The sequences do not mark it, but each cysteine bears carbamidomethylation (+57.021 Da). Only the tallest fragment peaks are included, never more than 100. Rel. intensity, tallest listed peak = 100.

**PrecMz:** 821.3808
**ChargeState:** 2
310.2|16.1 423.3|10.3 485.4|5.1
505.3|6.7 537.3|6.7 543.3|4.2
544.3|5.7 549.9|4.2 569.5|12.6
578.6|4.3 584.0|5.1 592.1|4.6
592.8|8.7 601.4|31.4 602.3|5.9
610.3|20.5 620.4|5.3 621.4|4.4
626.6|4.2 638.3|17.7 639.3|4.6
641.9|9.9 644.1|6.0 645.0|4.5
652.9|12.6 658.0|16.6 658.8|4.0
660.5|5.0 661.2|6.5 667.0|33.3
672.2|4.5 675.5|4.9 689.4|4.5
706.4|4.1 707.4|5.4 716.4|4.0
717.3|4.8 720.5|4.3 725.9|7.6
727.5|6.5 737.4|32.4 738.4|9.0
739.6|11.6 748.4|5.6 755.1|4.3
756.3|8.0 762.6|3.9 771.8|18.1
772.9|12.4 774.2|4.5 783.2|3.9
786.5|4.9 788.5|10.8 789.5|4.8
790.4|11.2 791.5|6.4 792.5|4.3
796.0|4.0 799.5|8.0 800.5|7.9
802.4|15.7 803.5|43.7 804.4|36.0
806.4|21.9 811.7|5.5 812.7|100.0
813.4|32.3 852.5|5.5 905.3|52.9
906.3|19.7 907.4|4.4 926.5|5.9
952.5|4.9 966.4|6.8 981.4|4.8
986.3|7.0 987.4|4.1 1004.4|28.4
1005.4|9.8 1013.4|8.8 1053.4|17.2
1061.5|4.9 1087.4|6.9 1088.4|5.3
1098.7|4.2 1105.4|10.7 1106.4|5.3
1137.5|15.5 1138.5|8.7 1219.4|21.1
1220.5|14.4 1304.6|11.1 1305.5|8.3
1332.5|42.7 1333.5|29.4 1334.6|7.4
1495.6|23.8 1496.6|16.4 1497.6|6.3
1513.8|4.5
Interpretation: MGSNDREDVTNLYK
Match probability: 0.99
Mods: none; Precursor error: +0.4 ppm; Explained intensity: 54%; Precursor neutral mass: 1640.747 Da
Assigned peaks:
- 310.2: y2
- 423.3: y3
- 537.3: y4
- 638.3: y5
- 737.4: y6
- 852.5: y7
- 981.4: y8
- 1137.5: y9
- 569.5: y9²⁺
- 756.3: y13²⁺
- 661.2: b6
- 905.3: b8
- 1004.4: b9
- 1105.4: b10
- 1219.4: b11
- 610.3: b11²⁺
- 1332.5: b12
- 667.0: b12²⁺
- 1495.6: b13
- 644.1: b6-NH3
- 986.3: b9-H2O
- 1087.4: b10-H2O
- 601.4: b11-H2O²⁺
- 1304.6: a12
- 812.7: parent-H2O²⁺
- 639.3: y5 13C
- 738.4: y6 13C
- 906.3: b8 13C
- 1005.4: b9 13C
- 1106.4: b10 13C
- 1138.5: y9 13C
- 1220.5: b11 13C
- 1333.5: b12 13C
- 1496.6: b13 13C

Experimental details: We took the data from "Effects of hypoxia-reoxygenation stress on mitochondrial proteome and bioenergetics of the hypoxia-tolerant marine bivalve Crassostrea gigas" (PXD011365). Organism of origin: Magallana gigas. Sample details: material: gill mitochondria; extract: phosphoprotein-enriched mitochondrial proteins. Protease used: trypsin. Fragments were measured at unit resolution, so match them within 0.5 m/z.